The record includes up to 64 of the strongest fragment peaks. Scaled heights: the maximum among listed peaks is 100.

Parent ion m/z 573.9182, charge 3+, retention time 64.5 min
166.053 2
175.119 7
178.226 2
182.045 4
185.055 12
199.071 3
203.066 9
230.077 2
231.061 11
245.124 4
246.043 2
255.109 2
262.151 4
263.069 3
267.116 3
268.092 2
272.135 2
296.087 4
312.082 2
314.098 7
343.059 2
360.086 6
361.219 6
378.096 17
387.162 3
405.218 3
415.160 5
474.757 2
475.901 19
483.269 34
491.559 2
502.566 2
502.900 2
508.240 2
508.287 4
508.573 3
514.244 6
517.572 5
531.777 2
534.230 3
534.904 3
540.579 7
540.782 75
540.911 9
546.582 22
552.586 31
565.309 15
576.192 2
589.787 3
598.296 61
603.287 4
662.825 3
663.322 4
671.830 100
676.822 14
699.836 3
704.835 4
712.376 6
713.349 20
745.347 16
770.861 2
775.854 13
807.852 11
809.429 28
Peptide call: DDM(ox)FDDRPFGFVSR
Assignment confidence: very high
PTMs: oxidation on M3 | Elemental formula: C75H106N20O25S | Monoisotopic mass: 1718.7359 Da | Precursor mass error: -1.8 ppm | Explained intensity: 73% | Precursor neutral mass: 1718.733 Da | Order not shown by the fragments: none
Fragment matches:
175.119  y1
203.066  a2
231.061  b2
245.124  y2-NH3
262.151  y2
263.069  internal DM(ox)
272.135  internal DR
314.098  b3-CH4SO
360.086  b3-H2O
361.219  y3
378.096  b3
387.162  internal DDR
405.218  y7^2+
474.757  y8-NH3^2+
483.269  y8^2+
508.287  y4
531.777  y9-H2O^2+
534.230  internal FDDR
540.782  y9^2+
552.586  precursor-CH4SO^3+
565.309  y5
576.192  b5-CH4SO
589.787  y10-NH3^2+
598.296  y10^2+
662.825  y11-H2O^2+
663.322  y11-NH3^2+
671.830  y11^2+
712.376  y6
713.349  y12-CH4SO^2+
745.347  y12^2+
809.429  y7

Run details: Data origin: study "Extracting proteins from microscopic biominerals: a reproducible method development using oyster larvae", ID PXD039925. The sample under study is from Magallana hongkongensis. Experimental condition: material: larval shell; time: larva. Protein cleavage by trypsin. Fragmentation: HCD; instrument: Orbitrap Fusion Lumos.